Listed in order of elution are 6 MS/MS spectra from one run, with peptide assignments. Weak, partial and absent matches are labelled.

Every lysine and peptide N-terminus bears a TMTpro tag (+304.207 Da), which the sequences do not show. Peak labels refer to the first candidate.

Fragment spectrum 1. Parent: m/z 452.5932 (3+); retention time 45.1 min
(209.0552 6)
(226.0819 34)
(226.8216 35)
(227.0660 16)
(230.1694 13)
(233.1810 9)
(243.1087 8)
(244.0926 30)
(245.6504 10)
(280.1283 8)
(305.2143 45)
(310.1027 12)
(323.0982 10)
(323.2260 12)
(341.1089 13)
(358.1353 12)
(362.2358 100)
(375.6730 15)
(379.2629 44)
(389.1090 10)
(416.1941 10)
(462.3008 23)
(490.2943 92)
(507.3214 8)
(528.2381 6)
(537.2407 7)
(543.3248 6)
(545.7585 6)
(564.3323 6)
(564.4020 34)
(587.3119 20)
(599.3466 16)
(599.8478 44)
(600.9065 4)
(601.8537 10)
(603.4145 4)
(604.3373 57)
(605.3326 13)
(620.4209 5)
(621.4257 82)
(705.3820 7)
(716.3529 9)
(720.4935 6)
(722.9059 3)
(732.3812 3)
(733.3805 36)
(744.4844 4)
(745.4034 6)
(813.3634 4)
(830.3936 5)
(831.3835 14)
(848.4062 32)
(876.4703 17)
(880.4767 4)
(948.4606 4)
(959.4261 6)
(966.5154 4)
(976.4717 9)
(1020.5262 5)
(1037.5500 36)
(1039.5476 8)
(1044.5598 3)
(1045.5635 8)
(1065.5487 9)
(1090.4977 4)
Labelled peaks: nothing assigned
Call: no reliable match
A peptide near this m/z would explain some peaks: GQNEDQNVGIK (4+), giving b(2) = 490.2943; y(2) = 564.4020; b(3) = 604.3373; y(3) = 621.4257; y(4) = 720.4935; b(4) = 733.3805; b(5) = 848.4062; b(6) = 976.4717

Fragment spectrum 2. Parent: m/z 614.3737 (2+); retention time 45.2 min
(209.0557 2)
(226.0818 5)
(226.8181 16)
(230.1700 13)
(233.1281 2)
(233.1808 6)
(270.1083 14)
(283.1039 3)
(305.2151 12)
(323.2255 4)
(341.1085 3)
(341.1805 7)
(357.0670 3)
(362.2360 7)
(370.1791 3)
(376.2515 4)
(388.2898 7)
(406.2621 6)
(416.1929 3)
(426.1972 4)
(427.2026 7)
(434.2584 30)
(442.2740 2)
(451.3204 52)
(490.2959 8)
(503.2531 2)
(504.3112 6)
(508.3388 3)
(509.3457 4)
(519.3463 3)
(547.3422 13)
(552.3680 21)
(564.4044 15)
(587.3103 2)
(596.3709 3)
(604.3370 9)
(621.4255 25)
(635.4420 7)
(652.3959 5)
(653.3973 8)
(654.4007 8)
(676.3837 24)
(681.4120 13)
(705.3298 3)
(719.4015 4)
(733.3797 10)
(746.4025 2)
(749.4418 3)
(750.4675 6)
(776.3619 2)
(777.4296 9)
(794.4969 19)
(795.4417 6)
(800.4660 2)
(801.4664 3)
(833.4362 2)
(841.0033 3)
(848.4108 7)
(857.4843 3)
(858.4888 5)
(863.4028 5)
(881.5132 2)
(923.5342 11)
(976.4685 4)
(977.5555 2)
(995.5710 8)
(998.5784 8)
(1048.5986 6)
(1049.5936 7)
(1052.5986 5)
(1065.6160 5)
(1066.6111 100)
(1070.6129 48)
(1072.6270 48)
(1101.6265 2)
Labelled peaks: nothing assigned
Call: unidentified

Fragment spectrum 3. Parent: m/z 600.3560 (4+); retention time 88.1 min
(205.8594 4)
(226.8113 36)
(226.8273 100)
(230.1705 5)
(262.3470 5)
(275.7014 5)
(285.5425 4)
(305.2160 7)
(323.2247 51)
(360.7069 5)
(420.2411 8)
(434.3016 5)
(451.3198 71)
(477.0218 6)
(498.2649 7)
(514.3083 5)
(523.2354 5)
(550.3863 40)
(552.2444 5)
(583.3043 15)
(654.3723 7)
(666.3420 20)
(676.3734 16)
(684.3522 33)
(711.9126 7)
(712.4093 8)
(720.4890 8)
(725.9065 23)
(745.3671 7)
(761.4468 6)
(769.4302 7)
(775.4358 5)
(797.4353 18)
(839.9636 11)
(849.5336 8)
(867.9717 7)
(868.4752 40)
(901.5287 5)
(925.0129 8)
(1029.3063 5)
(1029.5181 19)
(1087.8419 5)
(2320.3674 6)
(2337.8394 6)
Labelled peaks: nothing assigned
Call: no reliable match

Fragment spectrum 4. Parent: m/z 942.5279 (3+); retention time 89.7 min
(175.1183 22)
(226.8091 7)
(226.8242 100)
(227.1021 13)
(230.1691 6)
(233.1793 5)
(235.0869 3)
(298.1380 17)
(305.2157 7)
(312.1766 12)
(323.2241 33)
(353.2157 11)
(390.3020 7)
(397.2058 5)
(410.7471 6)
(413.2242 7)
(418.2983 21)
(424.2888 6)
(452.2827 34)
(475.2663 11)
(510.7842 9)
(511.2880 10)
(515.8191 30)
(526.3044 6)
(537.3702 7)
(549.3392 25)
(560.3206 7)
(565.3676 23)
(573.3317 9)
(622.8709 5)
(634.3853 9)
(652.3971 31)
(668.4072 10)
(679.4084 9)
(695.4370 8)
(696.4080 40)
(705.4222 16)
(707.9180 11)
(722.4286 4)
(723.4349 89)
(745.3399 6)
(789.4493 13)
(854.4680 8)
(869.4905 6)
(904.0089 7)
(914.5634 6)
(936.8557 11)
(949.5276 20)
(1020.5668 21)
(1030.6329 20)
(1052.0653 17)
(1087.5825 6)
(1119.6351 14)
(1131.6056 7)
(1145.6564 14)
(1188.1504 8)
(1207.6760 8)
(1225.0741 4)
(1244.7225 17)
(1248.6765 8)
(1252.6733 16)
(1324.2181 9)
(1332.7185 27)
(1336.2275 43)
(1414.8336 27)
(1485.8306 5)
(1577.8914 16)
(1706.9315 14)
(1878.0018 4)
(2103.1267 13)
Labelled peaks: nothing assigned
Call: no reliable match

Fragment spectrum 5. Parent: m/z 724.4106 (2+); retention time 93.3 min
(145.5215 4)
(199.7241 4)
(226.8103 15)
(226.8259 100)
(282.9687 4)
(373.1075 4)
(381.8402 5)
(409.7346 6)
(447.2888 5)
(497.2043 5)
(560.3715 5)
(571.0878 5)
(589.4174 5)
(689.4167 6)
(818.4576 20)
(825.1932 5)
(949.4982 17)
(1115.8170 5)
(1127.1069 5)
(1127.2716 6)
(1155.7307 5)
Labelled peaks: nothing assigned
Call: no reliable match

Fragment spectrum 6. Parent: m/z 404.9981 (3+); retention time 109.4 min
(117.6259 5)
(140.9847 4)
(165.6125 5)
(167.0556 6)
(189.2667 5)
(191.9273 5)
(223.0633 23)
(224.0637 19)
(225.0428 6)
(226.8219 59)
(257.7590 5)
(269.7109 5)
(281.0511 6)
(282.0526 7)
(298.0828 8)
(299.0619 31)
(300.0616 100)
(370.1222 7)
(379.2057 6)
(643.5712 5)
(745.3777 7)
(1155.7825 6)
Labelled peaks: nothing assigned
Call: unknown

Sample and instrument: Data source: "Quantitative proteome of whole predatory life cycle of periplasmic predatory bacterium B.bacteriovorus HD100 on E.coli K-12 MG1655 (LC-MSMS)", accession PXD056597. Species: Bdellovibrio bacteriovorus HD100. Conditions of this sample: strain: HD100 and K-12 MG1655; material: cell pellet; genotype: wild type; medium: Ca/HEPES buffer. The digesting enzyme was trypsin. The measurements were made on Orbitrap Fusion Lumos.